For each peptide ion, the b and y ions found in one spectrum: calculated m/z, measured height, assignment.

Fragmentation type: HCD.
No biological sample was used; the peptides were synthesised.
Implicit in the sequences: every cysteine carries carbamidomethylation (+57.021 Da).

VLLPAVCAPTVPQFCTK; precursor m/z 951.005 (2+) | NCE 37
147.113 1 y1
213.160 30 b2
248.160 5 y2
326.244 2 b3
408.191 15 y3
494.334 1 b5
555.260 20 y4
683.318 1 y5
780.371 100 y6
879.439 9 y7
980.487 2 y8
1077.540 28 y9
1148.577 9 y10
1308.608 5 y11
1407.676 1 y12
1575.766 1 y14

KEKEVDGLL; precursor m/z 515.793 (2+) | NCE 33
132.102 94 y1
245.186 12 y2
258.145 13 b2
365.193 5 b6^2+
386.240 8 b3
450.245 20 b8^2+
516.303 100 y5
614.351 21 b5
729.378 28 b6
773.440 9 y7
786.399 59 b7
899.483 64 b8
902.483 10 y8

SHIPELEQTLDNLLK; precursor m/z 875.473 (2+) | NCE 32
147.113 2 y1
225.098 100 b2
260.197 3 y2
338.182 59 b3
373.281 1 y3
487.324 5 y4
518.259 1 b9^2+
564.278 1 b5
602.351 3 y5
632.314 1 b11^2+
677.362 1 b6
689.336 1 b12^2+
706.885 3 y12^2+
715.435 3 y6
745.878 1 b13^2+
763.427 2 y13^2+
806.404 1 b7
816.483 4 y7
831.957 1 y14^2+
934.463 1 b8
944.541 3 y8
1035.510 1 b9
1073.584 3 y9
1148.595 1 b10
1186.668 3 y10
1263.622 1 b11
1315.710 2 y11
1377.664 2 b12
1412.763 53 y12
1490.749 1 b13
1525.847 4 y13
1603.833 1 b14

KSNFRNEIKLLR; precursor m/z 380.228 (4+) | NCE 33
175.119 41 y1
201.147 4 y3^2+
216.134 1 b2
265.195 10 y4^2+
288.203 50 y2
317.177 1 b5^2+
321.737 12 y5^2+
347.889 1 y8^3+
374.198 4 b6^2+
396.912 1 y9^3+
401.287 100 y3
434.926 4 y10^3+
438.720 13 b7^2+
443.279 1 y7^2+
463.937 42 y11^3+
477.246 1 b4
495.262 2 b8^2+
521.330 3 y8^2+
529.382 49 y4
559.309 1 b9^2+
594.864 11 y9^2+
642.466 3 y5
651.886 5 y10^2+
876.432 2 b7
885.552 1 y7
989.516 3 b8

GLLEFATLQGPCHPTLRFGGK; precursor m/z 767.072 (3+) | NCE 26
147.113 3 y1
171.113 19 b2
284.197 28 b3
413.239 18 b4
560.308 6 b5
631.345 4 b6
635.330 12 y11^2+
663.840 47 y12^2+
727.870 19 y13^2+
784.412 24 y14^2+
834.936 62 y15^2+
845.477 3 b8
870.454 85 y16^2+
875.510 17 y8
943.988 100 y17^2+
1008.510 69 y18^2+
1065.052 23 y19^2+
1269.652 5 y11
1326.674 5 y12

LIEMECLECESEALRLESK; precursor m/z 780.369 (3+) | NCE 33
147.113 45 y1
227.175 100 b2
234.145 42 y2
356.218 91 b3
616.301 15 b5
632.373 10 y5
661.324 23 y11^2+
725.846 29 y12^2+
745.457 11 y6
782.388 11 y13^2+
816.494 27 y7
862.403 43 y14^2+
926.924 31 y15^2+
945.536 13 y8
992.445 43 y16^2+
1032.568 54 y9
1056.966 39 y17^2+
1321.642 36 y11
1450.684 34 y12

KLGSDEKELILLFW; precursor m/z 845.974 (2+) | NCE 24
205.097 11 y1
242.186 3 b2
299.208 1 b3
352.166 54 y2
386.240 1 b4
465.250 8 y3
500.769 1 b9^2+
501.267 4 b5
557.311 8 b10^2+
578.334 7 y4
613.853 27 b11^2+
630.309 3 b6
670.395 62 b12^2+
691.418 2 y5
743.929 100 b13^2+
758.404 2 b7
781.927 1 y13^2+
804.502 1 y6
887.447 2 b8
1000.531 4 b9
1061.639 1 y8
1113.615 11 b10
1190.682 1 y9
1226.699 10 b11
1339.783 8 b12

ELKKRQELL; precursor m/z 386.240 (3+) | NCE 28
132.102 100 y1
243.134 3 b2
245.186 5 y2
374.229 10 y3
392.245 33 b6^2+
393.745 2 y6^2+
456.767 17 b7^2+
457.793 20 y7^2+
513.309 45 b8^2+
514.335 12 y8^2+
783.484 16 b6
786.483 2 y6
912.526 3 b7

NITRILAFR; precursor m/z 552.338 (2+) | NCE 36
175.119 100 y1
228.134 33 b2
322.187 12 y2
329.182 6 b3
388.250 6 y6^2+
393.224 23 y3
438.774 11 y7^2+
485.283 20 b4
495.316 5 y8^2+
506.309 38 y4
598.367 12 b5
619.393 51 y5
711.451 26 b6
782.488 55 b7
876.541 4 y7
929.557 37 b8

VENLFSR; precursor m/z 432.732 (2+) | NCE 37
175.119 34 y1
229.118 34 b2
262.151 27 y2
343.161 6 b3
409.219 43 y3
522.303 29 y4
636.346 100 y5
765.389 57 y6

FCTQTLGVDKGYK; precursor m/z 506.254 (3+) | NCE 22
147.113 3 y1
248.150 3 y4^2+
308.106 23 b2
310.176 1 y2
355.198 1 y6^2+
383.708 6 y7^2+
409.154 1 b3
440.250 2 y8^2+
490.774 4 y9^2+
495.293 1 y4
537.213 1 b4
554.803 7 y10^2+
605.327 100 y11^2+
610.320 5 y5
638.260 7 b5
685.343 31 y12^2+
709.388 2 y6
751.344 1 b6
766.409 16 y7
808.366 1 b7
879.493 2 y8
980.541 2 y9
1022.461 1 b9

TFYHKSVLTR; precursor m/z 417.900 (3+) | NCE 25
175.119 2 y1
195.129 1 y3^2+
244.663 1 y4^2+
249.123 13 b2
276.167 5 y2
288.179 1 y5^2+
339.174 1 b5^2+
352.227 4 y6^2+
382.690 2 b6^2+
389.251 17 y3
420.756 32 y7^2+
432.224 2 b7^2+
488.319 7 y4
488.766 1 b8^2+
502.288 100 y8^2+
549.246 1 b4
575.351 24 y5
575.822 35 y9^2+
677.341 2 b5
703.446 24 y6
764.373 1 b6
840.505 2 y7